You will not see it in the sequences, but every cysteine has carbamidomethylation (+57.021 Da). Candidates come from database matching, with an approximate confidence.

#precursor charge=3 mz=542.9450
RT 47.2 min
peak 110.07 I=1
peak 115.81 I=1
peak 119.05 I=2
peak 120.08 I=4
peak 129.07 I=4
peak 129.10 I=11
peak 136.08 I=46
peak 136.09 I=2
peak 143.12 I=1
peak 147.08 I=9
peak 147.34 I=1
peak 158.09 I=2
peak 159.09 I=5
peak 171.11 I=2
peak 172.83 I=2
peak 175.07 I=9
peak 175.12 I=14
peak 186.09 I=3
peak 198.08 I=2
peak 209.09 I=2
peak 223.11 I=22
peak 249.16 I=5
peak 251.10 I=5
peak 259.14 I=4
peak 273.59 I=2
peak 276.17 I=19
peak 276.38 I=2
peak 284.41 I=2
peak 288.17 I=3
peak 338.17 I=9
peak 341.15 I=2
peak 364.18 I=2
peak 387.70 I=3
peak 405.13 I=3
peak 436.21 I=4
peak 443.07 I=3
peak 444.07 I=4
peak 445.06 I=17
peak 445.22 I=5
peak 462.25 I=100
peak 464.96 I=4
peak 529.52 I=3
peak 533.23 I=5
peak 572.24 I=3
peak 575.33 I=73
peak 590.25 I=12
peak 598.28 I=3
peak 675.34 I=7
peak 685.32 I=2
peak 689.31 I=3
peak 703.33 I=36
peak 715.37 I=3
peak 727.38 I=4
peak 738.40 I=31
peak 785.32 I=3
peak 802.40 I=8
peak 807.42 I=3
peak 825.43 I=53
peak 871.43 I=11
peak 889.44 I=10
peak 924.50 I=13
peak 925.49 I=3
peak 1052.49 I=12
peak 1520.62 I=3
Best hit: SSDDKGIVSYLWTR
Reliability: 99%
Alternative assignments: none
PTMs: none
Bond coverage: 11 of 13
Protein: Dyslexia-associated protein KIAA0319-like protein (KIAA0319L, Q8IZA0)
Neutral mass: 1625.813 Da
Order not shown by the fragments: none
Peak identities:
peak 110.07 I=1 <n/a>
peak 115.81 I=1 <n/a>
peak 119.05 I=2 <n/a>
peak 120.08 I=4 <n/a>
peak 129.07 I=4 <n/a>
peak 129.10 I=11 <n/a>
peak 136.08 I=46 <Y immonium>
peak 136.09 I=2 <n/a>
peak 143.12 I=1 <internal-GI-CO>
peak 147.08 I=9 <a2+>
peak 147.34 I=1 <n/a>
peak 158.09 I=2 <y1-NH3+>
peak 159.09 I=5 <W immonium>
peak 171.11 I=2 <internal-GI>
peak 172.83 I=2 <n/a>
peak 175.07 I=9 <b2+>
peak 175.12 I=14 <y1+>
peak 186.09 I=3 <n/a>
peak 198.08 I=2 <n/a>
peak 209.09 I=2 <n/a>
peak 223.11 I=22 <internal-SY-CO>
peak 249.16 I=5 <n/a>
peak 251.10 I=5 <internal-SY>
peak 259.14 I=4 <y2-NH3+>
peak 273.59 I=2 <n/a>
peak 276.17 I=19 <y2+>
peak 276.38 I=2 <n/a>
peak 284.41 I=2 <n/a>
peak 288.17 I=3 <y4++>
peak 338.17 I=9 <n/a>
peak 341.15 I=2 <n/a>
peak 364.18 I=2 <n/a>
peak 387.70 I=3 <n/a>
peak 405.13 I=3 <b4+>
peak 436.21 I=4 <b9-H2O++>
peak 443.07 I=3 <n/a>
peak 444.07 I=4 <n/a>
peak 445.06 I=17 <n/a>
peak 445.22 I=5 <b9++>
peak 462.25 I=100 <y3+>
peak 464.96 I=4 <n/a>
peak 529.52 I=3 <n/a>
peak 533.23 I=5 <b5+>
peak 572.24 I=3 <b6-H2O+>
peak 575.33 I=73 <y4+>
peak 590.25 I=12 <b6+>
peak 598.28 I=3 <n/a>
peak 675.34 I=7 <n/a>
peak 685.32 I=2 <b7-H2O+>
peak 689.31 I=3 <n/a>
peak 703.33 I=36 <b7+>
peak 715.37 I=3 <n/a>
peak 727.38 I=4 <n/a>
peak 738.40 I=31 <y5+>
peak 785.32 I=3 <n/a>
peak 802.40 I=8 <b8+>
peak 807.42 I=3 <y6-H2O+>
peak 825.43 I=53 <y6+>
peak 871.43 I=11 <b9-H2O+>
peak 889.44 I=10 <b9+>
peak 924.50 I=13 <y7+>
peak 925.49 I=3 <n/a>
peak 1052.49 I=12 <b10+>
peak 1520.62 I=3 <n/a>

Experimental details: Sample species: Homo sapiens. Digestion enzyme: trypsin. For these spectra the fragmentation method was HCD.